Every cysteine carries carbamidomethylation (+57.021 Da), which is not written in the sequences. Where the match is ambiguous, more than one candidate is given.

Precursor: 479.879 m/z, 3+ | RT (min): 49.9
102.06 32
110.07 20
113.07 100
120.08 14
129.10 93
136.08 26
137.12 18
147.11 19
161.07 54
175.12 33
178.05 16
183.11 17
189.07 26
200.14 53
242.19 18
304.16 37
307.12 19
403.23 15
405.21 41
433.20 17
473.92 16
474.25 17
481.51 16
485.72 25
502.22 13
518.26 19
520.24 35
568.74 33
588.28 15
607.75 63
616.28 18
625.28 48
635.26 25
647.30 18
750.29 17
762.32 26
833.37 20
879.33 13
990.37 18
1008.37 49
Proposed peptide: GMLKEEDDDTER [0.99]
Modifications: none
Elemental formula: C56H92N16O26S
Calculated monoisotopic mass: 1436.6089 Da
Share of listed intensity explained: 42%
Protein: Protein canopy homolog 4 (CNPY4, Q8N129)
Position in protein: 22-33
Neutral mass: 1436.615 Da
Annotated peaks: E immonium = 102.06, a2 = 161.07, y1 = 175.12, b2 = 189.07, y2 = 304.16, y3 = 405.21, int(KEED) = 502.22, y4 = 520.24, y9++ = 568.74, y10-H2O++ = 616.28, y10++ = 625.28, y5 = 635.26, y6 = 750.29, y7 = 879.33, y8-H2O = 990.37, y8 = 1008.37

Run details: Sample from Homo sapiens. Experimental condition: material: FFPE prostate tissue; extract: whole cell protein extract; method: super-SILAC spike-in, SAX fractionation, Q Exactive. Fragmented by HCD.